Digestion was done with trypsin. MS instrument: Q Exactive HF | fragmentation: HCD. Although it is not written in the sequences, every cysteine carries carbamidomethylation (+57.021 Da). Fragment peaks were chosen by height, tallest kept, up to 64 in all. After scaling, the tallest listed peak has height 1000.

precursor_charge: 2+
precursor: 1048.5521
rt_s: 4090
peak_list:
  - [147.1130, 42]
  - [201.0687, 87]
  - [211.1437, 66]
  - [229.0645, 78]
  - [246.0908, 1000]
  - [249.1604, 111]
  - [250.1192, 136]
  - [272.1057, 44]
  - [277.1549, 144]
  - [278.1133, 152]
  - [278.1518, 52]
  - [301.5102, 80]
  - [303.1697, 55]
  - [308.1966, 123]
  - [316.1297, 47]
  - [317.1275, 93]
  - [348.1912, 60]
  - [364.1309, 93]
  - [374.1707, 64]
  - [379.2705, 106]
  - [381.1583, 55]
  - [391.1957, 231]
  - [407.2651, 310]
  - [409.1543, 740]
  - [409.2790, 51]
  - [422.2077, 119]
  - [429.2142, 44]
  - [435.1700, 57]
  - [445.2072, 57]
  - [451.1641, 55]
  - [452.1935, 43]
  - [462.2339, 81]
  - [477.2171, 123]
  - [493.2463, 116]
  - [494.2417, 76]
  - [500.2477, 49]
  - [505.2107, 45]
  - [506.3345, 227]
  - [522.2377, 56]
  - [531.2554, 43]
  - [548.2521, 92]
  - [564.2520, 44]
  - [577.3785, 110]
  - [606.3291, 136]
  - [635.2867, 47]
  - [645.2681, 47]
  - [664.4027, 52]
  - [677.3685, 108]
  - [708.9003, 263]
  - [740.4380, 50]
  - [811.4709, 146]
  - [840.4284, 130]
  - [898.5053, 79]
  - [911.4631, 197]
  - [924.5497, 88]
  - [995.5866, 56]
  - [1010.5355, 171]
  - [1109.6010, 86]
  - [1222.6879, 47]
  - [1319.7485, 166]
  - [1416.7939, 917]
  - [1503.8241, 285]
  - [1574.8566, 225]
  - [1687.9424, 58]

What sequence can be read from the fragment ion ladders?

The neutral mass is 2095.090 Da for the 2+ precursor at m/z 1048.5521.

y ions: C-terminus first, starting mass water plus a proton (19.018):
y1 147.1130: +128.0952 = K
y2 278.1518: +131.0388 = M
y4 422.2077: +144.0559 = a gap that may be G + S (this step gives no order)
y5 493.2463: +71.0386 = A
y6 606.3291: +113.0828 = L/I
y7 677.3685: +71.0394 = A
y8 840.4284: +163.0599 = Y
y9 911.4631: +71.0347 = A
y10 1010.5355: +99.0724 = V
y11 1109.6010: +99.0655 = V
y12 1222.6879: +113.0869 = L/I
y13 1319.7485: +97.0606 = P
y14 1416.7939: +97.0454 = P
y15 1503.8241: +87.0302 = S
y16 1574.8566: +71.0325 = A
y17 1687.9424: +113.0858 = L/I
The whole peptide (MH+) lies 408.15 above the last y ion, matching an unassigned stretch

b ions read from the N-terminal end; the starting point is a proton (1.007):
b2 246.0908: +245.0835 = a gap that may be M + N (this step gives no order)
b3 409.1543: +163.0635 = Y
b4 522.2377: +113.0834 = L/I

What the steps support is [gap 245.0835]YLASPPLVVAYALA[gap 144.0559]MK; they leave the rest open. L = Leu or Ile.

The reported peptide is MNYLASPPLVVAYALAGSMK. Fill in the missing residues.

MN weighs 245.083, for the gap of 245.0835.
GS weighs 144.053, for the gap of 144.0559.
Calculated mass 2095.085 Da; observed 2095.090 Da.

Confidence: 0.99
Peaks accounted for: 147.1130 y1+, 278.1518 y2+, 422.2077 y4+, 493.2463 y5+, 606.3291 y6+, 677.3685 y7+, 840.4284 y8+, 911.4631 y9+, 1010.5355 y10+, 1109.6010 y11+, 1222.6879 y12+, 1319.7485 y13+, 1416.7939 y14+, 708.9003 y14++, 1503.8241 y15+, 1574.8566 y16+, 1687.9424 y17+, 246.0908 b2+, 409.1543 b3+, 522.2377 b4+, 229.0645 b2-NH3+, 505.2107 b4-NH3+, 381.1583 a3+, 494.2417 a4+, 211.1437 int PL, 249.1604 int YL-CO, 250.1192 int NY-CO, 277.1549 int YL, 278.1133 int NY, 308.1966 int PPL, 348.1912 int YLA, 391.1957 int NYL, 407.2651 int PPLV, 409.2790 int PLVV, 462.2339 int NYLA, 506.3345 int PPLVV